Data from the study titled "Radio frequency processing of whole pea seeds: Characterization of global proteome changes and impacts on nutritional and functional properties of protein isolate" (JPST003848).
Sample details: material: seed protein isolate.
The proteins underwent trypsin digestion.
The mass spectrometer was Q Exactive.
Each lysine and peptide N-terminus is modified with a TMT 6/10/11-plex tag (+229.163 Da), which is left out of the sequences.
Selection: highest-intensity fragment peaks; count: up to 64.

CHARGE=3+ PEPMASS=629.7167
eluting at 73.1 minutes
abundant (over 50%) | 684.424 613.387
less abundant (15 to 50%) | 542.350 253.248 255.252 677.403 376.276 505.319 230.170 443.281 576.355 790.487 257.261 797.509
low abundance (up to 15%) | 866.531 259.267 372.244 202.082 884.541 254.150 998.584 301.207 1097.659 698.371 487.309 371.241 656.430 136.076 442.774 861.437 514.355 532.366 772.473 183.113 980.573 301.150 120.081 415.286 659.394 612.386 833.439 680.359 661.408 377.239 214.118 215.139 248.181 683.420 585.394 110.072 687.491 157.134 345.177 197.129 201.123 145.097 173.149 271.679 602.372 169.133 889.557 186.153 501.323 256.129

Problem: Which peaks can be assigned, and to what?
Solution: 684.42 = b6, 613.39 = b5, 542.35 = b4, 677.40 = y4, 376.28 = y1, 505.32 = y2, 230.17 = cleaved tag, 443.28 = b3, 576.36 = y3, 790.49 = y5, 797.51 = b7, 866.53 = b8-H2O, 372.24 = b2, 202.08 = int. SN, 884.54 = b8, 998.58 = b9, 301.21 = b1, 1097.66 = b10, 487.31 = y2-H2O, 656.43 = a6, 514.36 = a4, 772.47 = y5-H2O, 183.11 = int. LS-H2O, 980.57 = b9-H2O, 301.15 = int. SNV, 415.29 = a3, 659.39 = y4-H2O, 214.12 = int. NV, 215.14 = int. LT, 585.39 = a5, 197.13 = int. LT-H2O, 201.12 = int. LS, 889.56 = y6

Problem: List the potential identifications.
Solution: AAAVAALSNVLTAEK 99%

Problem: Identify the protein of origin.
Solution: Villin-2 (KIW84_032499, A0A9D4XV13, Pisum sativum), residues 830 to 844.

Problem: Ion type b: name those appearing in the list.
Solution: b1, b2, b3, b4, b5, b6, b7, b8, b9 and b10.

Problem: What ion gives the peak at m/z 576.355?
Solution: The peak at m/z 576.355 comes from y3, that is, the last 3 residues (AEK), charge 1+.